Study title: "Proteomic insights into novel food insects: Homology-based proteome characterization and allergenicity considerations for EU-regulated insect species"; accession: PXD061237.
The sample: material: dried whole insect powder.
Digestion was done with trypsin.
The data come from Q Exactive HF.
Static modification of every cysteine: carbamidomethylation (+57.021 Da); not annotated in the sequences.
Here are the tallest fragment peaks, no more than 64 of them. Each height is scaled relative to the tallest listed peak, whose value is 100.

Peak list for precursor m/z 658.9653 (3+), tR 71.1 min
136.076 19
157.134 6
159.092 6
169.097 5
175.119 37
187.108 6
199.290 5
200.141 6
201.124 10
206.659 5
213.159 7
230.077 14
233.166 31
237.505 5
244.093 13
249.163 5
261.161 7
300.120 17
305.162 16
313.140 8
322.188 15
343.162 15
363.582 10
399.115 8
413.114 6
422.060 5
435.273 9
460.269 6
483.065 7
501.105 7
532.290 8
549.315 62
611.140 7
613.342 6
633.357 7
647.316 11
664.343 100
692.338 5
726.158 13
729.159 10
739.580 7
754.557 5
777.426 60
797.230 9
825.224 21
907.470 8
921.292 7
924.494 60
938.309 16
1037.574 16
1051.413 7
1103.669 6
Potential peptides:
1. DQEGQDVLLFIDNIFR plus an iron(III) ion in place of three protons (+52.911 Da), site not determined	90%
Measured neutral mass: 1973.874 Da
Identified fragments:
ion	m/z
y1	175.119
int VL	213.159
int DN	230.077
int LF-CO	233.166
b2	244.093
int LF	261.161
y2-NH3	305.162
y2	322.188
int QDV	343.162
y3	435.273
b4	483.065
y4-NH3	532.290
y4	549.315
y5-NH3	647.316
y5	664.343
b6	726.158
y6	777.426
a7	797.230
b7	825.224
y7-NH3	907.470
y7	924.494
b8	938.309
y8	1037.574